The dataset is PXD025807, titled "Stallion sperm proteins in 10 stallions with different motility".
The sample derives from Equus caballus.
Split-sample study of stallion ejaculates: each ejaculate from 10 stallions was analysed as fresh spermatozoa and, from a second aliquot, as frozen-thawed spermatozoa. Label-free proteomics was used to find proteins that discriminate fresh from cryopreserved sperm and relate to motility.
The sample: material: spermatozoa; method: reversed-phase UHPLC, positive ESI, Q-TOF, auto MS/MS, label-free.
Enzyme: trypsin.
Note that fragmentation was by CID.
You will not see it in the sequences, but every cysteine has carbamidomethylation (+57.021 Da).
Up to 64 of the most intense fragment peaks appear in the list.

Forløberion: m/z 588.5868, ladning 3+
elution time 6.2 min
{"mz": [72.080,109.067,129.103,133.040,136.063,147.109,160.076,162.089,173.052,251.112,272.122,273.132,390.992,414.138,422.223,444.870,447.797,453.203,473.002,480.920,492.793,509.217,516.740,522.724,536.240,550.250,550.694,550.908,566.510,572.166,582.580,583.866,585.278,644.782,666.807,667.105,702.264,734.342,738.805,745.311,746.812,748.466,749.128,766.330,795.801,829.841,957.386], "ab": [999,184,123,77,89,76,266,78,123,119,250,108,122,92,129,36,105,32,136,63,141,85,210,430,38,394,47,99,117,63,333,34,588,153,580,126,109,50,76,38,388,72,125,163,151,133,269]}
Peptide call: DGVCYHQRPDETMR
Assignment confidence: high
Next best: -
Modifications: only the fixed ones | Formula: C71H110N24O25S2 | Theoretical neutral mass: 1762.7515 Da | Precursor mass error: -7.3 ppm | Intensity explained: 38% | Bonds covered: 4 of 13 | Protein: Transmembrane protein 190 (TMEM190, A0A3Q2HJ43) | Protein positions: 64-77 | Protein's organism: Equus caballus | Precursor neutral mass: 1762.739 Da
Fragment annotation: 536.240 y4; 516.740 y8²⁺; 746.812 y11²⁺; 173.052 b2; 272.122 b3; 414.138 b4-H2O; 582.580 precursor-H2O³⁺; 585.278 YHQR internal; 72.080 immonium V; 133.040 immonium C(cam)